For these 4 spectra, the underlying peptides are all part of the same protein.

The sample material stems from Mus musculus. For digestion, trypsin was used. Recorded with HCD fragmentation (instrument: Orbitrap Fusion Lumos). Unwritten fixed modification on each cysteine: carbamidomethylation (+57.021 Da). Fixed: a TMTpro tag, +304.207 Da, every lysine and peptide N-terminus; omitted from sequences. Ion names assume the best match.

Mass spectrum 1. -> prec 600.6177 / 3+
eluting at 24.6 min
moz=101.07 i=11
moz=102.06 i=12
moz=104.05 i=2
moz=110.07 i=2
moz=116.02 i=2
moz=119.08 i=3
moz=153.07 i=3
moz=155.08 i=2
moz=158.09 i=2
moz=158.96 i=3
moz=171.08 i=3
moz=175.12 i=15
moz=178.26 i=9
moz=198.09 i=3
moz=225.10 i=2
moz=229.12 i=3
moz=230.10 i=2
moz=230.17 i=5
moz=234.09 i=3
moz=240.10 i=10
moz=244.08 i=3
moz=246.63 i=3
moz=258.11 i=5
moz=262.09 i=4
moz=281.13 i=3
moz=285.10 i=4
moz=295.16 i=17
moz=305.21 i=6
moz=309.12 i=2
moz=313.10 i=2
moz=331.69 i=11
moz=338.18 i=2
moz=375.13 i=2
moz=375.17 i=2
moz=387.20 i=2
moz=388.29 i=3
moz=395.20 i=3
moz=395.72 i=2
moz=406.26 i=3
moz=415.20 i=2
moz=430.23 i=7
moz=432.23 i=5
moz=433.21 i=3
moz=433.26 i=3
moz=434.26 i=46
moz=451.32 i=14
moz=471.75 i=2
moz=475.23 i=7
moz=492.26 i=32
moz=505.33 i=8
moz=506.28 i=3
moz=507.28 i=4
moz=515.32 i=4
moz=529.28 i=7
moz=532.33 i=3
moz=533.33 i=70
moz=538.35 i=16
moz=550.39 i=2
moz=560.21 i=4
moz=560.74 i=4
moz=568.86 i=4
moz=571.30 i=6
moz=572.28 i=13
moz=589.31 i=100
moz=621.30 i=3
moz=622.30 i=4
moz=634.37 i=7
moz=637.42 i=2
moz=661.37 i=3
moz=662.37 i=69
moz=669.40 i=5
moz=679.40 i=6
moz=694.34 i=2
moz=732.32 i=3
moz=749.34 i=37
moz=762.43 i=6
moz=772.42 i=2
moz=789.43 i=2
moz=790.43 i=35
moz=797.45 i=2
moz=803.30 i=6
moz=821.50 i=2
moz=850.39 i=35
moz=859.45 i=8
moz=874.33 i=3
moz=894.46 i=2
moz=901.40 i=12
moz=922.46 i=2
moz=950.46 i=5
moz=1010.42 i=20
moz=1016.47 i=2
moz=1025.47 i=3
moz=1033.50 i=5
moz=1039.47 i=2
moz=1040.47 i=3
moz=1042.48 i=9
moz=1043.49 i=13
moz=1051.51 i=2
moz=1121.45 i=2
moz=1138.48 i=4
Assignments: immonium Q = 101.07, immonium E = 102.06, internal PG = 155.08, y(1)-NH3 = 158.09, y(1) = 175.12, internal VE = 229.12, internal CT-CO = 234.09, internal EQ-H2O = 240.10, internal CT-H2O = 244.08, y(4)++ = 246.63, internal EQ = 258.11, internal CT = 262.09, y(5)++ = 295.16, whole tag = 305.21, y(2) = 338.18, y(6)++ = 375.17, y(3) = 395.20, a(1) = 406.26, internal PPGY = 415.20, b(1) = 434.26, y(4)-NH3 = 475.23, y(4) = 492.26, a(2) = 505.33, b(2)-H2O = 515.32, b(2) = 533.33, y(9)-H2O++ = 560.74, y(5)-NH3 = 572.28, y(5) = 589.31, a(3) = 634.37, b(3) = 662.37, y(6)-NH3 = 732.32, y(6) = 749.34, a(4) = 762.43, b(4)-H2O = 772.42, b(4) = 790.43, y(7) = 850.39, a(5) = 922.46, b(5) = 950.46, y(8) = 1010.42, b(6)-H2O = 1033.50, b(6) = 1051.51, y(9)-NH3 = 1121.45, y(9) = 1138.48
Call: EVEQCTCPPGYR
Chance of being right: 99%

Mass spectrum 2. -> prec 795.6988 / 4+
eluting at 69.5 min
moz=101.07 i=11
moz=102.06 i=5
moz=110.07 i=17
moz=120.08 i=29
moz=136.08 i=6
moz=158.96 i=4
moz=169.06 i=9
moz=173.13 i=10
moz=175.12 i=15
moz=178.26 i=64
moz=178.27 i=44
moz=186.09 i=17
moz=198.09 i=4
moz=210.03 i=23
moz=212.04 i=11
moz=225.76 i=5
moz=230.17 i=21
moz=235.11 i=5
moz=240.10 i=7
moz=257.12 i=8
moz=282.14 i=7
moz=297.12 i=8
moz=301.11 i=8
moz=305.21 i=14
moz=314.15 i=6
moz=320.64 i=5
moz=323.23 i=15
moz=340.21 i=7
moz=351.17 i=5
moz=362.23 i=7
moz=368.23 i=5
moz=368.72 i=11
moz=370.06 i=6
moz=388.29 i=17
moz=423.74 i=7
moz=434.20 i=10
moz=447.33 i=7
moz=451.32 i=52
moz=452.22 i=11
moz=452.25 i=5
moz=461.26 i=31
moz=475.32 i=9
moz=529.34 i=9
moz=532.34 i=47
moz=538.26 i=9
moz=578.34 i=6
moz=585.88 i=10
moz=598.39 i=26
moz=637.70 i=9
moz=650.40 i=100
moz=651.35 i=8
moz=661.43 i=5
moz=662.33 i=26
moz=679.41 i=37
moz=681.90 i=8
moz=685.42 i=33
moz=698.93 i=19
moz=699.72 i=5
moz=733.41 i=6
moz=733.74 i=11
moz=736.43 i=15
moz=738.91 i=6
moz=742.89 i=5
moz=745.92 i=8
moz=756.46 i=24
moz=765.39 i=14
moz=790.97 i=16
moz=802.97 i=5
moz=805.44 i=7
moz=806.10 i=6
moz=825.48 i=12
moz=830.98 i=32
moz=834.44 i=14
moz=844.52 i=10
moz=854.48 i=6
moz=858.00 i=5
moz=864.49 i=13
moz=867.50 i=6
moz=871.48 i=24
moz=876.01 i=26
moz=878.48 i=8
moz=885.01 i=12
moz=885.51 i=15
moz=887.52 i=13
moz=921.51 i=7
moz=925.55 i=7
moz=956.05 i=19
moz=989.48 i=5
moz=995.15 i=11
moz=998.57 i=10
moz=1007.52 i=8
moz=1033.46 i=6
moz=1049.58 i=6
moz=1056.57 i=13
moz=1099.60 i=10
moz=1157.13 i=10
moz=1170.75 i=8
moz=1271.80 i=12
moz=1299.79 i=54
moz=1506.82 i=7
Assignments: immonium Q = 101.07, immonium E = 102.06, immonium F = 120.08, internal PPS = 282.14, internal GQD = 301.11, whole tag = 305.21, internal QQG = 314.15, y(1) = 451.32, b(7)++ = 529.34, b(8)++ = 585.88, y(2) = 598.39, b(9)++ = 650.40, b(3) = 661.43, y(3) = 685.42, b(10)++ = 698.93, y(4) = 756.46, b(12)++ = 790.97, b(13)-H2O++ = 825.48, y(5) = 871.48, b(14)-H2O++ = 876.01, b(14)++ = 885.01, b(14)++ isotope = 885.51, b(15)-H2O++ = 925.55, b(16)++ = 998.57, y(7) = 1056.57, b(8) = 1170.75, a(9) = 1271.80, b(9) = 1299.79
Call: LRSPVISIEPPSSTVQQGQDASFK
Chance of being right: 99%

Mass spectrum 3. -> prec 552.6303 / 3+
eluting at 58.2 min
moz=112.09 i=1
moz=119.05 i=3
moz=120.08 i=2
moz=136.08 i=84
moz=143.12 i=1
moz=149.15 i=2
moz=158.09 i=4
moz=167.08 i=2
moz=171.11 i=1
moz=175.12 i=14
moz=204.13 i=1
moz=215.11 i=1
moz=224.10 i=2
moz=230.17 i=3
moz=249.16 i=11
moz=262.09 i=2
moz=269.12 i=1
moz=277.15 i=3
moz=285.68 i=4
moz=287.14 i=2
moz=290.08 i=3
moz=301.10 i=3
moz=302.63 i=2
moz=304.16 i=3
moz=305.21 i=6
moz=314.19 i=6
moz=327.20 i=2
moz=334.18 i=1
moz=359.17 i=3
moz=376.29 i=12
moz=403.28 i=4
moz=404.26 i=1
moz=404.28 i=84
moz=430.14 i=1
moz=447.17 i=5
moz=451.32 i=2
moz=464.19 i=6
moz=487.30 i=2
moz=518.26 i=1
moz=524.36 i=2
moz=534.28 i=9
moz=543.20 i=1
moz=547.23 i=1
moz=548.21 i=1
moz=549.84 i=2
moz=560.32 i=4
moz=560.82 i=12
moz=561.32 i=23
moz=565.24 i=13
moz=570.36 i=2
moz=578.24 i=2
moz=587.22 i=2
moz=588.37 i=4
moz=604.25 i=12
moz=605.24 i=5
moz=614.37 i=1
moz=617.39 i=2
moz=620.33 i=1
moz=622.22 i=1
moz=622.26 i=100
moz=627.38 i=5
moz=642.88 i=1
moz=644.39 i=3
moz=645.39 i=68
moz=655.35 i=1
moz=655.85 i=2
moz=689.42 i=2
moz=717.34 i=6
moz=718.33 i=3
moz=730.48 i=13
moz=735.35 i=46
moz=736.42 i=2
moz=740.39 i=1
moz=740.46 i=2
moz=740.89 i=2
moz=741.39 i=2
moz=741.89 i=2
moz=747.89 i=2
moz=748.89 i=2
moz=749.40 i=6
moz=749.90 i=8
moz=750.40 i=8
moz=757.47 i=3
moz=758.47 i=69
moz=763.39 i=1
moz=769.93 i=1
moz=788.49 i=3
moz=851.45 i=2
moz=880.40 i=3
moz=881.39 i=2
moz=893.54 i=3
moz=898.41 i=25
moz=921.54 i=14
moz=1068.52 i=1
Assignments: immonium R-NH3 = 112.09, immonium Y = 136.08, internal GL-CO = 143.12, y(1)-NH3 = 158.09, internal GL = 171.11, y(1) = 175.12, internal LY-CO = 249.16, internal TC = 262.09, internal LY = 277.15, y(2)-NH3 = 287.14, internal CE = 290.08, y(5)-H2O++ = 302.63, y(2) = 304.16, whole tag = 305.21, internal GLY = 334.18, y(6)-H2O++ = 359.17, a(1) = 376.29, b(1) = 404.28, y(3)-NH3 = 447.17, y(3) = 464.19, internal PSGLY = 518.26, y(4)-H2O = 547.23, y(4)-NH3 = 548.21, y(4) = 565.24, b(3)-H2O = 570.36, b(3) = 588.37, y(5)-H2O = 604.25, y(5)-NH3 = 605.24, a(4) = 617.39, y(5) = 622.26, b(4)-H2O = 627.38, b(4) = 645.39, y(6)-H2O = 717.34, a(5) = 730.48, y(6) = 735.35, b(5)-H2O = 740.46, b(5) = 758.47, y(7)-H2O = 880.40, a(6) = 893.54, y(7) = 898.41, b(6) = 921.54, y(9) = 1068.52
Call: VPSGLYLGTCER
Chance of being right: 99%

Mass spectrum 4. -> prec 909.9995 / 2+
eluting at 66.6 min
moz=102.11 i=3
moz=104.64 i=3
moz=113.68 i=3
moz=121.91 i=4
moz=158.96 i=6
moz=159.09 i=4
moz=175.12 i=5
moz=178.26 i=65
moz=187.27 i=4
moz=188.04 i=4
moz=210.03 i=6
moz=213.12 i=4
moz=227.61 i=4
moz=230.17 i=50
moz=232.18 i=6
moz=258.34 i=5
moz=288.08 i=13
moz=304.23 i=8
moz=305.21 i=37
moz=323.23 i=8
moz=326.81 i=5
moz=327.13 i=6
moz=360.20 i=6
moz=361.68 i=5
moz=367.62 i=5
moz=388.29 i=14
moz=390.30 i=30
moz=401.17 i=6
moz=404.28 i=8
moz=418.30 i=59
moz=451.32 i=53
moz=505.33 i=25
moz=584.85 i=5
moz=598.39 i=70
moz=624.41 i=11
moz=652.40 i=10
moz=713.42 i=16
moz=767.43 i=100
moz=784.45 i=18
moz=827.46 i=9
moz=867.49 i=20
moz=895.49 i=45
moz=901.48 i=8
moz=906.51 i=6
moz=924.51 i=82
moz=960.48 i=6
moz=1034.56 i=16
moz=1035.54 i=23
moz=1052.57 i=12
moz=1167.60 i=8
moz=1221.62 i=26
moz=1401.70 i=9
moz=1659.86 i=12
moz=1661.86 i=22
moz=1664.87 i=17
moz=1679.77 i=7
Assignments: whole tag = 305.21, internal PND = 327.13, a(1) = 390.30, b(1) = 418.30, y(1) = 451.32, b(2) = 505.33, y(2) = 598.39, a(3) = 624.41, b(3) = 652.40, y(3) = 713.42, b(4) = 767.43, y(4) = 827.46, a(5) = 867.49, b(5) = 895.49, prec-NH3++ = 901.48, y(5)-H2O = 906.51, y(5) = 924.51, y(6)-H2O = 1034.56, y(6)-NH3 = 1035.54, y(6) = 1052.57, y(7) = 1167.60, b(8) = 1221.62, y(9) = 1401.70
Call: LSFDQPNDFK
Chance of being right: 99%

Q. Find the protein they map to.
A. Basement membrane-specific heparan sulfate proteoglycan core protein (Hspg2, Q05793).